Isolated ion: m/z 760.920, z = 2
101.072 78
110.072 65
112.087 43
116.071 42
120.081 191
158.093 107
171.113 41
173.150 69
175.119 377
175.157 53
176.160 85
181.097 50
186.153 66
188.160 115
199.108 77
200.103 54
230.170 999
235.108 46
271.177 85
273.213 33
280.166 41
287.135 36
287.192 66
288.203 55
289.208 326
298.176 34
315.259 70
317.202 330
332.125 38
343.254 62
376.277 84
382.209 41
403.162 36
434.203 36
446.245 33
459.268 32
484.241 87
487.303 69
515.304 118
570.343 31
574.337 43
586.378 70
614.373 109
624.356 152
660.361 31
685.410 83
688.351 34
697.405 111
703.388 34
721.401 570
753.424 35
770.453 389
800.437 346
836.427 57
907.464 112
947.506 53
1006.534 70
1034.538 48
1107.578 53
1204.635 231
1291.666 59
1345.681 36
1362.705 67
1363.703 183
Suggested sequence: (tmt)-SPTVADFSAQIR
Confidence: high, 99%
Modifications: a TMT 6/10/11-plex tag on the N-terminus
Chemical formula: C64[13C]4H110N17[15N]O21
Monoisotopic mass: 1519.8197 Da
Matched intensity: 71%
Backbone bonds with an ion: 10 of 11
Protein's organism: Mus musculus
Identified fragments:
ion	m/z
y(1)	175.119
y(2)	288.203
y(4)	487.303
y(5)	574.337
y(6)	721.401
y(7)	836.427
y(8)	907.464
y(9)	1006.534
y(10)	1107.578
y(11)	1204.635
b(1)	317.202
b(3)	515.304
b(4)	614.373
b(5)	685.410
b(6)	800.437
b(7)	947.506
b(8)	1034.538
y(1)-NH3	158.093
y(2)-NH3	271.177
y(6)-H2O	703.388
a(1)	289.208
a(4)	586.378
VA internal	171.113
PT-H2O internal	181.097
PT internal	199.108
AQ internal	200.103
FS internal	235.108
PTV-H2O internal	280.166
SAQ internal	287.135
PTV internal	298.176
FSAQ internal	434.203
PTVAD internal	484.241
immonium Q	101.072
immonium R-NH3	112.087
immonium F	120.081
intact tag	230.170

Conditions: Species of origin: Mus musculus. Conditions of this sample: material: skeletal muscle. The digest was prepared with trypsin. Acquisition instrument: Q Exactive HF.